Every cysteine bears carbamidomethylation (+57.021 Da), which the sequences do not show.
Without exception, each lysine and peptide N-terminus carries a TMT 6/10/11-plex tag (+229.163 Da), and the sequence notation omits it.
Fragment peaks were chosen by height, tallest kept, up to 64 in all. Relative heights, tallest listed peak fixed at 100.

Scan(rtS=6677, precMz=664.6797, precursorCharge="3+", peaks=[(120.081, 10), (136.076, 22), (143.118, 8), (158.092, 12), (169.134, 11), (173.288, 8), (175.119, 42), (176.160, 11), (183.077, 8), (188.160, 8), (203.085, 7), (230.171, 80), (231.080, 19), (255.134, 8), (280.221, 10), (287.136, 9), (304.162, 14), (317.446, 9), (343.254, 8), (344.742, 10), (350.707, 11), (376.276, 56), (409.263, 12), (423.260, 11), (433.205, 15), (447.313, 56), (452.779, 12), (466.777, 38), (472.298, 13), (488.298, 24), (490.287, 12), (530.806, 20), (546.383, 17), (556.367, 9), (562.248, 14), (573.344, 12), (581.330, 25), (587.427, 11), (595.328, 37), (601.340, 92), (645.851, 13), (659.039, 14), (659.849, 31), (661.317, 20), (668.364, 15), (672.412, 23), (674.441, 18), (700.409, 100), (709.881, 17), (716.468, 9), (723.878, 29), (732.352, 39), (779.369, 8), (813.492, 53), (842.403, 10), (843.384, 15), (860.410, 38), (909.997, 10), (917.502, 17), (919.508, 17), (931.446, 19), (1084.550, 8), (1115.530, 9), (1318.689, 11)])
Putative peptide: IEEVLM[+15.9949]TAQAVEEER
Est. probability: 99%
Mods: oxidation on M6
Chemical formula: C81[13C]4H143N20[15N]O31S
Monoisotopic mass: 1991.0084 Da
Cleavages seen: 13 of 14
From protein: Rho guanine nucleotide exchange factor 12 (Arhgef12, Q8R4H2)
Location: 526-540
Ions assigned:
175.119 y1 +R
304.162 y2 +E
433.205 y3 +E
562.248 y4 +E
661.317 y5 +V
732.352 y6 +A
860.410 y7 +Q
931.446 y8 +A
343.254 b1 +I
472.298 b2 +E
601.340 b3 +E
700.409 b4 +V
813.492 b5 +L
158.092 y1-NH3
287.136 y2-NH3
842.403 y7-H2O
843.384 y7-NH3
1115.530 y10-CH4SO
573.344 a3
672.412 a4
230.171 whole tag

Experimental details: In terms of species, the sample is from Mus musculus. Experimental condition: material: spinal cord, Triton X-100 insoluble fraction; extract: 0.5% Triton X-100 insoluble fraction. Protein cleavage by trypsin. Spectra were acquired on Orbitrap Fusion Lumos.